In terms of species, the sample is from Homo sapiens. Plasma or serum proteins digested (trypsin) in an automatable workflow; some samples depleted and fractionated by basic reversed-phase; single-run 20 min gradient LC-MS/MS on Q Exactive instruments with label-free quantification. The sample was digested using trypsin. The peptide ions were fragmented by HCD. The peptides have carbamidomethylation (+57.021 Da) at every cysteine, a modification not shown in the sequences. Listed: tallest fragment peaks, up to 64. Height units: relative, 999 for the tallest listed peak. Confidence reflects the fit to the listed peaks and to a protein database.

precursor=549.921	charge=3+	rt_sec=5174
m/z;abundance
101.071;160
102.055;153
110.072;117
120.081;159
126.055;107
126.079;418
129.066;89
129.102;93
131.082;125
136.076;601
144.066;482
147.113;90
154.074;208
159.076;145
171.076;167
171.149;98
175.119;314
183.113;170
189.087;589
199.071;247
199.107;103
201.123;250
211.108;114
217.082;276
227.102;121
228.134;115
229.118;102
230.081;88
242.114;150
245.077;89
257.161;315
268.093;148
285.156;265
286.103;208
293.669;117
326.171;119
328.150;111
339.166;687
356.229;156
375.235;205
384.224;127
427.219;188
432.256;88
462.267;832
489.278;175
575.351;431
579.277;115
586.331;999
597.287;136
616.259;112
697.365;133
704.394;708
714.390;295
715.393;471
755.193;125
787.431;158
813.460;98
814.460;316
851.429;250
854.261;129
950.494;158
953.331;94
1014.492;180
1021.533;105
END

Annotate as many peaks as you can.
102.055 is E immonium; 136.076 is Y immonium; 175.119 is y1; 189.087 is a2; 199.071 is b2-H2O; 217.082 is b2; 286.103 is b3-H2O; 375.235 is y3; 462.267 is y4; 575.351 is y5; 616.259 is b7-H2O; 704.394 is y6; 787.431 is y7-CH4SO; 851.429 is y7; 950.494 is y8-CH4SO; 1014.492 is y8; 1021.533 is y9-CH4SO

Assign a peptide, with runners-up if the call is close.
DTSASTAYM(+15.99)ELSSLR (confidence 99%)

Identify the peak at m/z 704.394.
What appears at m/z 704.394 is y6, namely the last 6 residues (ELSSLR), charge 1+.

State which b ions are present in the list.
b2.

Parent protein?
Immunoglobulin heavy variable 1-3 (IGHV1-3, A0A0C4DH29), residues 92 to 106.